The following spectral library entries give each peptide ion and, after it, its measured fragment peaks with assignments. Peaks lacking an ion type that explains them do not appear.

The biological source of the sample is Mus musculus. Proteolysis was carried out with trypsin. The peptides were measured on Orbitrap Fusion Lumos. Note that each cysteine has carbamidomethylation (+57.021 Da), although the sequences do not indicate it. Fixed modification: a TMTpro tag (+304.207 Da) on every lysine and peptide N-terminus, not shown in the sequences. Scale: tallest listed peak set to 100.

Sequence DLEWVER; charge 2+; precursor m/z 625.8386
112.087 ... 7 [imm(R-NH3)]
158.092 ... 14 [y1-NH3]
159.091 ... 37 [imm(W)]
175.119 ... 95 [y1]
287.135 ... 6 [y2-NH3]
304.161 ... 9 [y2]
305.214 ... 42 [cleaved tag]
420.241 ... 40 [b1]
505.330 ... 24 [a2]
533.325 ... 19 [b2]
589.308 ... 34 [y4]
634.372 ... 14 [a3]
662.368 ... 44 [b3]
718.352 ... 7 [y5]
820.449 ... 9 [a4]
831.434 ... 100 [y6]
848.447 ... 18 [b4]
947.514 ... 7 [b5]
Conf.: 99%